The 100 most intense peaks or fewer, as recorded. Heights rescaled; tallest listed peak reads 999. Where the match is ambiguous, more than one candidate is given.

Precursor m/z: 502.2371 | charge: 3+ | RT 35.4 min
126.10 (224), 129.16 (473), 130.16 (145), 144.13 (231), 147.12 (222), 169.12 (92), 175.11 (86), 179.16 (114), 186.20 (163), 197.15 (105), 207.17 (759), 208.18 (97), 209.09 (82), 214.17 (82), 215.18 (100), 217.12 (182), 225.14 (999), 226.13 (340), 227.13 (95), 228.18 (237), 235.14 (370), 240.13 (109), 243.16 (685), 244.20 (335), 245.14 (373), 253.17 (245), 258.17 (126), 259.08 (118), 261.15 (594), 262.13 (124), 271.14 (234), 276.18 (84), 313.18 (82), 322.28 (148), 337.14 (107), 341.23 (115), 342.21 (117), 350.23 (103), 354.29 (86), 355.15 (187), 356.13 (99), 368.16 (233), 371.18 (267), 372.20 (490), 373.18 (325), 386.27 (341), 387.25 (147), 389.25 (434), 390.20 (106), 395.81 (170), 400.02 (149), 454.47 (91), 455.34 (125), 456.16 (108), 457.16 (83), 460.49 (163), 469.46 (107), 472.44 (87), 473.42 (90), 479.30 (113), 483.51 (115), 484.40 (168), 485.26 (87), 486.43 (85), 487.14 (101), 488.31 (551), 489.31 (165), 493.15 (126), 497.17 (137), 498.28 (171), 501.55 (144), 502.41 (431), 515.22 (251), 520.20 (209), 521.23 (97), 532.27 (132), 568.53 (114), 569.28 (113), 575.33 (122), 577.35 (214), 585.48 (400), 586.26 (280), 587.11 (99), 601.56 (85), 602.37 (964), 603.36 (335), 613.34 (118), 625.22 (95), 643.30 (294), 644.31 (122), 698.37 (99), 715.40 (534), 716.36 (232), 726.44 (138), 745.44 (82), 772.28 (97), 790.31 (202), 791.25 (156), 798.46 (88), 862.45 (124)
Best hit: [+42.0106]-EVDEQM[+15.9949]LNVQNK (medium, 75%)
Observed mass: 1503.689 Da
Fragment assignments: y5 (602.37), a2 or y2-H2O (243.16), y2 (261.15), y4 (488.31), y6 (715.40), y1-H2O (129.16), y3 (389.25), b3 (386.27), y5 M+1 (603.36), b5 (643.30), y3-H2O (371.18), b4 (515.22), b2-H2O (253.17), b2 (271.14), b3-H2O (368.16), y6 M+1 (716.36), a1 (144.13), y1 (147.12), b6 (790.31), b6++ (395.81), y4 M+1 (489.31), b4-H2O (497.17), y7 (862.45), b5 M+1 (644.31), y3 M+1 (390.20)

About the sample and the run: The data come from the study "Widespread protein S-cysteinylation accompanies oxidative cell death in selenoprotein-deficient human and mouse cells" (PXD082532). Species listed for the study: Homo sapiens and Mus musculus. The study asks whether disrupting selenocysteine metabolism upstream of GPX4 drives oxidative cell death, measuring protein S-cysteinylation. PSTK-knockout human HT-1080 cells and Txnrd1-knockout mouse Pfa1 cells were treated with or without buthionine sulfoximine to deplete glutathione, in the presence of liproxstatin-1, and cysteinylated, NEM-capped and unmodified cysteines were quantified in the same run. Recorded for this sample: extract: in-gel tryptic digest. The protein sample was treated with trypsin for digestion. Spectra from Orbitrap Fusion Lumos, fragmentation method HCD. Fragment tolerance: 0.5 m/z.